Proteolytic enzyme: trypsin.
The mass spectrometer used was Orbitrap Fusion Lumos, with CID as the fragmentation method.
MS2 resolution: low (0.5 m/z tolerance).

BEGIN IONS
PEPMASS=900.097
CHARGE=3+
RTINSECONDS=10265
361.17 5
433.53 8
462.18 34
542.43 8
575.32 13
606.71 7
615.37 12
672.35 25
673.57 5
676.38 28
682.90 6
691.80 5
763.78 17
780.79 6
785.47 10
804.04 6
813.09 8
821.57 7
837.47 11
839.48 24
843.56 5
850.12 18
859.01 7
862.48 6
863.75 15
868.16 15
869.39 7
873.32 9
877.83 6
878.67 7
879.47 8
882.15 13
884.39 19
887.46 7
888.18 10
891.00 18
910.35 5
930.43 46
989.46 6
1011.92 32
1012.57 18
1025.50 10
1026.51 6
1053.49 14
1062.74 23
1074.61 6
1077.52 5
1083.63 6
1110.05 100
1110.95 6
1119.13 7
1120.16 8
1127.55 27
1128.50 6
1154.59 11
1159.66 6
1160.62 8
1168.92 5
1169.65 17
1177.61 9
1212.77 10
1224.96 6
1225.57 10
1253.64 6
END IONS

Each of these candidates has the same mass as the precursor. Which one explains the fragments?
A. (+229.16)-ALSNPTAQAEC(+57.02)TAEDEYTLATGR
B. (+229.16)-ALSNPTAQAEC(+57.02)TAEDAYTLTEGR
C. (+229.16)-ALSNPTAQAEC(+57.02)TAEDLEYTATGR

Candidate B. Tally of matched b and y ions: 11 for A, 16 for B and 11 for C.

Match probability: 0.99
Assigned peaks:
m/z 361.17: y3 +EGR
m/z 462.18: y4 +T
m/z 575.32: y5 +L
m/z 676.38: y6 +T
m/z 839.48: y7 +Y
m/z 910.35: y8 +A
m/z 1025.50: y9 +D
m/z 1154.59: y10 +E
m/z 1225.57: y11 +A
m/z 615.37: b4
m/z 884.39: b7 +PTA
m/z 1012.57: b8 +Q
m/z 1083.63: b9 +A
m/z 542.43: b9 2+
m/z 1212.77: b10 +E
m/z 837.47: b14 2+
m/z 930.43: b16 2+ +DA
m/z 1011.92: b17 2+ +Y
m/z 1062.74: b18 2+ +T
m/z 1119.13: b19 2+ +L
m/z 1169.65: b20 2+ +T
m/z 1053.49: b18-H2O 2+
m/z 1110.05: b19-H2O 2+
m/z 1160.62: b20-H2O 2+
m/z 1253.64: b22-H2O 2+
m/z 785.47: a6
m/z 1026.51: y9 isotope